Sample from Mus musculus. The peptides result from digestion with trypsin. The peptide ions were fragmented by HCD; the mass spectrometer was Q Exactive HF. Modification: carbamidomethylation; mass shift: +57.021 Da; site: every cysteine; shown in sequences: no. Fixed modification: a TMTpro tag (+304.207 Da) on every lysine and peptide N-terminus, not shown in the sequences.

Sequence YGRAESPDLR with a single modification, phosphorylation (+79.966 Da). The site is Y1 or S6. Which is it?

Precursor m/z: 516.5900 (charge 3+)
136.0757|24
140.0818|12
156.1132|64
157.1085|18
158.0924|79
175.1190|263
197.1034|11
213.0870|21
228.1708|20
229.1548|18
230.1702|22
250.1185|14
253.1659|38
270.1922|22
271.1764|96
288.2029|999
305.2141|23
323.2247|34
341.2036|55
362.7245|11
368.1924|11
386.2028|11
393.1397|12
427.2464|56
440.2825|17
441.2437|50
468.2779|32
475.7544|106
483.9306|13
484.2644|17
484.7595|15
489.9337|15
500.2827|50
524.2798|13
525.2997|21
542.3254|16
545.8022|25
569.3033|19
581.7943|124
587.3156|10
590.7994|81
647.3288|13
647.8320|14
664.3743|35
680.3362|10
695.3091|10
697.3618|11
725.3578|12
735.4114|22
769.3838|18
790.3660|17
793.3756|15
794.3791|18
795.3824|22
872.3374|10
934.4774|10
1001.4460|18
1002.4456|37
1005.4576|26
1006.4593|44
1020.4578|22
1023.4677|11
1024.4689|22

When tested against b_3²⁺ at 341.2036, b_5²⁺ at 441.2437 and b_1 at 468.2779, the placement at S6 holds and the placement at Y1 does not. The modification is on S6: YGRAES[Phospho]PDLR.

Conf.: 99%
Fragment annotation:
- 136.0757: immonium Y
- 157.1085: y_1-H2O
- 158.0924: y_1-NH3
- 175.1190: y_1
- 213.0870: int. PD
- 270.1922: y_2-H2O
- 271.1764: y_2-NH3
- 288.2029: y_2
- 305.2141: intact tag
- 341.2036: b_3²⁺
- 386.2028: y_3-NH3
- 440.2825: a_1
- 441.2437: b_5²⁺
- 468.2779: b_1
- 475.7544: b_6-H3PO4²⁺
- 483.9306: precursor-H3PO4³⁺
- 484.2644: precursor-H3PO4³⁺ 13C
- 500.2827: y_4
- 524.2798: b_7-H3PO4²⁺
- 525.2997: b_2
- 569.3033: y_5-H3PO4
- 581.7943: b_8-H3PO4²⁺
- 664.3743: b_3-NH3
- 735.4114: b_4-NH3
- 769.3838: y_7-H3PO4
- 1005.4576: y_8-H2O
- 1023.4677: y_8